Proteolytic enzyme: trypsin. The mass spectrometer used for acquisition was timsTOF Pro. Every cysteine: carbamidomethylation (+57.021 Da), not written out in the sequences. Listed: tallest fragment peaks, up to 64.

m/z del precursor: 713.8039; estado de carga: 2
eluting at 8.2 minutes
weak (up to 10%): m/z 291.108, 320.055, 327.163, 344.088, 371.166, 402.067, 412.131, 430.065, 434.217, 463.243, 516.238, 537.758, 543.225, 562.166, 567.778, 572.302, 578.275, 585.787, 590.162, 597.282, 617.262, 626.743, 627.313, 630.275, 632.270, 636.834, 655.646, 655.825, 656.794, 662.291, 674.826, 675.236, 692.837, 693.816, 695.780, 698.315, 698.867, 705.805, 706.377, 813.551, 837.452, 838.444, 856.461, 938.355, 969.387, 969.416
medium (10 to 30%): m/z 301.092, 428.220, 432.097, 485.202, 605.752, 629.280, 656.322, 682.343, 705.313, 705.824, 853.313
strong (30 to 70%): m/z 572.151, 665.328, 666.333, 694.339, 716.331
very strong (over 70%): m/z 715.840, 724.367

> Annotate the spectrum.
428.22: y4, 627.31: y6 +QA, 724.37: y7 +P, 837.45: y8 +L, 578.28: y11^2+ +CGT, 432.10: b3 +(-17.03)-QCC, 590.16: b5 +GT, 572.15: b5-H2O, 562.17: a5

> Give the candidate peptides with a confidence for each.
(-17.03)-QCCGTLPQAHSGK (0.99)